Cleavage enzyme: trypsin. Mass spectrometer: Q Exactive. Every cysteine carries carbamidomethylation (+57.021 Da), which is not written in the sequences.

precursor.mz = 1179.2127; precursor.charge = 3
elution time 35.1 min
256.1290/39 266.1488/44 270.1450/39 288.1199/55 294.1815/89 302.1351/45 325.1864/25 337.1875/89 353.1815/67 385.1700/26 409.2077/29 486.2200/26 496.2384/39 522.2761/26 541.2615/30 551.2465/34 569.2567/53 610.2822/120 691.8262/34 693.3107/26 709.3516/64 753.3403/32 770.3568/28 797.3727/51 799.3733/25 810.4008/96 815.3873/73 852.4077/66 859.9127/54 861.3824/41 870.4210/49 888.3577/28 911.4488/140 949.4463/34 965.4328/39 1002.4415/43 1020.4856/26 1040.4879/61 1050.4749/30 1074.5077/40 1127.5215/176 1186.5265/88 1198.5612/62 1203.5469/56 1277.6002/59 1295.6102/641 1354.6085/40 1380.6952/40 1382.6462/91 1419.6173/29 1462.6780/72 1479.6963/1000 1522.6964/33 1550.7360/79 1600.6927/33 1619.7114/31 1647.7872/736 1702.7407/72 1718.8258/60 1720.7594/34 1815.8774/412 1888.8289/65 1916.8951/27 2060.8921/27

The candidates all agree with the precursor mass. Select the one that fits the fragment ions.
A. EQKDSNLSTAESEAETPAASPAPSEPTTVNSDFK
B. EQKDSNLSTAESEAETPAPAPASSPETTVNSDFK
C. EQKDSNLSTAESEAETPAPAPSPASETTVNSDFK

EQKDSNLSTAESEAETPAPAPSPASETTVNSDFK, option C.

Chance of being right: 99%
Peaks accounted for: {"256.1290": "internal APS", "266.1488": "internal PAP", "270.1450": "internal TPA", "288.1199": "internal AES", "294.1815": "y2", "302.1351": "internal TAE", "337.1875": "internal PAPA", "353.1815": "internal PAPS", "385.1700": "internal PASE", "409.2077": "y3", "486.2200": "internal PASET", "496.2384": "y4", "569.2567": "internal PSPASE", "610.2822": "y5", "691.8262": "y13(2+)", "709.3516": "y6", "797.3727": "b7-H2O", "810.4008": "y7", "815.3873": "b7", "859.9127": "y17(2+)", "911.4488": "y8", "1040.4879": "y9", "1074.5077": "b10", "1127.5215": "y10", "1186.5265": "b11-NH3", "1198.5612": "y11", "1203.5469": "b11", "1277.6002": "y12-H2O", "1295.6102": "y12", "1354.6085": "b27-H2O(2+)", "1382.6462": "y13", "1419.6173": "b13", "1462.6780": "y14-NH3", "1479.6963": "y14", "1550.7360": "y15", "1619.7114": "b15", "1647.7872": "y16", "1702.7407": "b16-H2O", "1718.8258": "y17", "1720.7594": "b16", "1815.8774": "y18", "1888.8289": "b18"}